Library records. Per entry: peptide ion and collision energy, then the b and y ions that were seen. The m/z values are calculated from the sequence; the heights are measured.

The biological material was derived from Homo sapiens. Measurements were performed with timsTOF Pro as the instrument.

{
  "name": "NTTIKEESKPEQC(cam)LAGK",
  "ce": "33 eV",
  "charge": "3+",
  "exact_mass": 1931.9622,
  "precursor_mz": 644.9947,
  "data": {"204.134": [813, "y2"], "216.098": [416, "b2"], "275.171": [389, "y3"], "344.187": [433, "b6^2"], "388.255": [530, "y4"], "430.230": [407, "b4"], "451.724": [292, "y8^2"], "452.225": [637, "b8^2"], "515.771": [566, "y9^2"], "516.272": [469, "b9^2"], "548.286": [999, "y5"], "558.325": [354, "b5"], "559.287": [566, "y10^2"], "676.345": [97, "y6"], "687.367": [380, "b6"], "688.330": [477, "y12^2"], "693.349": [513, "b12^2"], "752.377": [628, "y13^2"], "805.387": [451, "y7"], "808.919": [513, "y14^2"], "816.410": [88, "b7"], "859.443": [486, "y15^2"], "893.936": [380, "b16^2"], "902.440": [690, "y8"], "903.442": [345, "b8"], "1030.535": [557, "y9"], "1031.537": [398, "b9"], "1246.610": [380, "y11"], "1375.652": [345, "y12"]}
}

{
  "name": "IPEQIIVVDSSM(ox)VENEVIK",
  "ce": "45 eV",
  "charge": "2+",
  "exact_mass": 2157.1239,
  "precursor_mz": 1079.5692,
  "data": {"260.197": [680, "y2"], "340.187": [999, "b3"], "468.245": [850, "b4"], "581.329": [468, "b5"], "694.413": [914, "b6"], "793.482": [935, "b7"], "892.550": [446, "b8"]}
}

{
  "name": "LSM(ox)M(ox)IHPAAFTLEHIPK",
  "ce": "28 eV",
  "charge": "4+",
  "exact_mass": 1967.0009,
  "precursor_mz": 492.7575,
  "data": {"244.166": [999, "y2"], "357.250": [670, "y3"], "368.721": [840, "y6^2"], "373.172": [511, "b6^2"], "492.736": [818, "b9^2"], "495.194": [329, "b4"], "566.270": [693, "b10^2"], "612.343": [624, "y11^2"], "616.794": [556, "b11^2"], "623.351": [579, "y5"], "736.435": [397, "y6"], "737.414": [818, "y13^2"], "745.337": [829, "b6"], "810.932": [261, "y14^2"], "837.483": [704, "y7"], "984.464": [465, "b9"], "984.551": [715, "y8"], "1055.588": [125, "y9"]}
}

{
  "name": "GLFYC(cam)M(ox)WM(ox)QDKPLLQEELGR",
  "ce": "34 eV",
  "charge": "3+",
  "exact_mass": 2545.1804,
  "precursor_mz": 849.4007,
  "data": {"318.181": [704, "b3"], "345.224": [693, "y3"], "474.267": [386, "y4"], "479.272": [465, "y8^2"], "481.245": [704, "b4"], "527.798": [999, "y9^2"], "591.846": [647, "y10^2"], "603.310": [386, "y5"], "641.275": [238, "b5"], "713.388": [670, "y12^2"], "731.368": [431, "y6"], "746.807": [760, "b11^2"], "786.906": [590, "y13^2"], "788.311": [318, "b6"], "844.452": [647, "y7"], "879.946": [965, "y14^2"], "953.464": [863, "y15^2"], "974.390": [431, "b7"], "1033.479": [704, "y16^2"], "1054.589": [556, "y9"], "1115.010": [522, "y17^2"], "1121.425": [136, "b8"], "1158.031": [624, "b18^2"], "1188.545": [897, "y18^2"], "1249.484": [238, "b9"]}
}

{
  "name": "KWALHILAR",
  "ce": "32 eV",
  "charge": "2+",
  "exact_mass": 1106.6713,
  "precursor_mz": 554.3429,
  "data": {"359.240": [257, "y3"], "472.324": [326, "y4"], "499.303": [346, "b4"], "609.383": [425, "y5"], "636.362": [99, "b5"], "722.467": [465, "y6"], "793.504": [999, "y7"], "979.584": [504, "y8"]}
}